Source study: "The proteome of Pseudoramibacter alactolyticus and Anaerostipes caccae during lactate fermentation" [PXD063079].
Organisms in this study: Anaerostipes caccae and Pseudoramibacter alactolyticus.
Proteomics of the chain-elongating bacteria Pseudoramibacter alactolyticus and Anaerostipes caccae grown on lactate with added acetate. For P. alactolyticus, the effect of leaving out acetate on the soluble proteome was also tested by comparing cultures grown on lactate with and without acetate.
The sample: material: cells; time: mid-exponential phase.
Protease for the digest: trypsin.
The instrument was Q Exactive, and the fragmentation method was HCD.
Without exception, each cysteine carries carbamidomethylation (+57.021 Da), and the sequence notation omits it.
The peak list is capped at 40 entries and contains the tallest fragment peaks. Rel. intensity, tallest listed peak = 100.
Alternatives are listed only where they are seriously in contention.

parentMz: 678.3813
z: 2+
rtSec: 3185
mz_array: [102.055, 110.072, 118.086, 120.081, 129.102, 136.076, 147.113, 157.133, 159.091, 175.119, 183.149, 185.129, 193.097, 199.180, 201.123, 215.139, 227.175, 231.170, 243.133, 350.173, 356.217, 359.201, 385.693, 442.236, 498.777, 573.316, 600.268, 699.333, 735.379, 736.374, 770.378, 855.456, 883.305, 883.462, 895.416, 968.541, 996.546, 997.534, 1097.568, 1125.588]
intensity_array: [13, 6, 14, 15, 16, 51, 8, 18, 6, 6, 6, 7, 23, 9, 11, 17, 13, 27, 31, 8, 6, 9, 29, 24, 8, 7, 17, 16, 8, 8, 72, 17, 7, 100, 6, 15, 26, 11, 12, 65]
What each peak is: 118.086 [y1], 231.170 [y2], 600.268 [b6], 699.333 [b7], 350.173 [b7 2+], 770.378 [b8], 385.693 [b8 2+], 883.462 [b9], 442.236 [b9 2+], 996.546 [b10], 498.777 [b10 2+], 1125.588 [b11], 157.133 [int AI-CO], 185.129 [int AI], 199.180 [int II-CO], 215.139 [int IE-CO], 227.175 [int II], 243.133 [int IE], 356.217 [int IIE], 102.055 [immonium E]
Possible peptides:
#1 RGDAAEVAIIELV [firm, 99%]
Formula: C59H102N16O20; Error: +1.8 ppm; Intensity explained: 68%; From protein: Large ribosomal subunit protein bL17 (rplQ, E6MHJ6); Neutral mass: 1354.748 Da; Order not shown by the fragments: R1-E6